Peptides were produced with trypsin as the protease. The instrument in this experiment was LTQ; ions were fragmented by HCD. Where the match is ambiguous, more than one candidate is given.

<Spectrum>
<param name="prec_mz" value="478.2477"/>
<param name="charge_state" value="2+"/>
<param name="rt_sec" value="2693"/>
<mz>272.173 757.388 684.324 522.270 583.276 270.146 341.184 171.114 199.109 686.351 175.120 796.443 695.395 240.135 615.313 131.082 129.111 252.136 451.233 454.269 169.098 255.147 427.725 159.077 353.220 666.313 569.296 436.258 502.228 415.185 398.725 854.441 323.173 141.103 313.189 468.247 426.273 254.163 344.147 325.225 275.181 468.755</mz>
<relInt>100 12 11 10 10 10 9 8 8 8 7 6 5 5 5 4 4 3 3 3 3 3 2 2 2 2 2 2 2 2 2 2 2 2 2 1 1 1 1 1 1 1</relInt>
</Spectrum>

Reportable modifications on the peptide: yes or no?
No modifications to list.

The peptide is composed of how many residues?
Peptide length = 9 residues.

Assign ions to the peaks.
m/z 175.12: y1
m/z 272.17: y2
m/z 502.23: y4
m/z 615.31: y5
m/z 686.35: y6
m/z 757.39: y7
m/z 854.44: y8
m/z 427.73: y8++
m/z 199.11: b2
m/z 270.15: b3
m/z 341.18: b4
m/z 454.27: b5
m/z 569.30: b6
m/z 684.32: b7
m/z 254.16: y2-H2O
m/z 255.15: y2-NH3
m/z 252.14: b3-H2O
m/z 323.17: b4-H2O
m/z 436.26: b5-H2O
m/z 666.31: b7-H2O
m/z 171.11: a2
m/z 313.19: a4
m/z 426.27: a5
m/z 141.10: internal-PA-CO
m/z 169.10: internal-PA
m/z 240.14: internal-PAA
m/z 344.15: internal-LDD
m/z 353.22: internal-PAAL
m/z 415.19: internal-ALDD
m/z 468.25: internal-PAALD
m/z 583.28: internal-PAALDD

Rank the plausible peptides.
TPAALDDPR, secure, 99%

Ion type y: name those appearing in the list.
y1, y2, y4, y5, y6, y7 and y8.

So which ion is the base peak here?
It is y2 at m/z 272.173: the last 2 residues (PR), charge 1+.